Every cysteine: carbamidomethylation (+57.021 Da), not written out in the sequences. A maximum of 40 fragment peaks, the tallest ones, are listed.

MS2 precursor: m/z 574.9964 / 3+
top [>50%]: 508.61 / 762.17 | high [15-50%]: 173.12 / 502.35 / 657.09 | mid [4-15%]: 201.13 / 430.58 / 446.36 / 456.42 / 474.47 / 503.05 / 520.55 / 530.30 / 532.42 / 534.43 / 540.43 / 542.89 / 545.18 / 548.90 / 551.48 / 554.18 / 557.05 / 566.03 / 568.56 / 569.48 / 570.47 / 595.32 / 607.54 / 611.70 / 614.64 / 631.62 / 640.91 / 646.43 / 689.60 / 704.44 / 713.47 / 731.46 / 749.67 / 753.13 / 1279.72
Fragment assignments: 607.54 y11++; 657.09 y12++ +V; 713.47 y13++ +L; 762.17 y14++ +P; 508.61 y14+++; 201.13 b2 +TV; 640.91 b12++; 704.44 y13-H2O++; 753.13 y14-H2O++; 502.35 y14-H2O+++; 731.46 b14-H2O++; 173.12 a2
Peptide: TVPLVHSTSKTEAKPK
Probability: 90%
PTMs: none
Elemental formula: C76H131N21O24
Monoisotopic mass: 1721.9676 Da
Precursor mass error: -0.1 ppm
Share of listed intensity explained: 62%
Protein match: DENN domain-containing protein 1A isoform X1 (DENND1A, A0A6J0TS66)
Taxon: Pogona vitticeps

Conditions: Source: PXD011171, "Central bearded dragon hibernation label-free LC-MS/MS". Taxon: Pogona vitticeps. Protease: trypsin. Instrument of acquisition: Orbitrap Fusion Lumos. Fragment masses are of low resolution, good to about 0.5 m/z.